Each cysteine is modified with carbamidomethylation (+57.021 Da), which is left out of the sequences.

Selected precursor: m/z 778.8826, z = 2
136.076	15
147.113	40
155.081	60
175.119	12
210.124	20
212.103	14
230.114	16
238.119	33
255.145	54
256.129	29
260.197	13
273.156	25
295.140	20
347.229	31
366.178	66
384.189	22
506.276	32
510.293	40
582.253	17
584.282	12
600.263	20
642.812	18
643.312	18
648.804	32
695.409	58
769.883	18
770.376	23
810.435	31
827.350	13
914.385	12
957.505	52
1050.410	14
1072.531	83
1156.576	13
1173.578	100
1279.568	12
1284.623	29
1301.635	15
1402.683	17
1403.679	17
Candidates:
  (+26.02)-AGTQTDFDGKYSIK 0.90
Calculated monoisotopic mass: 1555.7518 Da
Bond coverage: 11 of 13
Protein match: SusC-like TonB-dependent receptor (Fjoh_0403, A5FMY7)
Position in protein: 51-64
Measured neutral mass: 1555.751 Da
Order not shown by the fragments: A1-G2, G9-K10
Fragment matches: 136.076 imm(Y), 147.113 y1, 155.081 b2, 212.103 TQ-H2O internal, 230.114 TQ internal, 238.119 b3-H2O, 256.129 b3, 260.197 y2, 347.229 y3, 366.178 b4-H2O, 384.189 b4, 510.293 y4, 582.253 b6-H2O, 600.263 b6, 642.812 y11-NH3++, 643.312 y11-NH3++ isotope, 695.409 y6, 769.883 parent-H2O++, 770.376 parent-NH3++, 810.435 y7, 957.505 y8, 1072.531 y9, 1173.578 y10, 1279.568 b12-H2O, 1301.635 y11, 1402.683 y12, 1403.679 y12 isotope

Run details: Species of origin: Flavobacterium johnsoniae UW101. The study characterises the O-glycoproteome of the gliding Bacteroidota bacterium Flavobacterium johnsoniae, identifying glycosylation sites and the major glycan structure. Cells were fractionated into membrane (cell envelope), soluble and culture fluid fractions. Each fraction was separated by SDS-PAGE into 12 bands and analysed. Sample conditions: strain: UW101; extract: SDS-PAGE gel bands, trypsin digest. enzyme=trypsin. What were the spectra measured on? Orbitrap Fusion Lumos.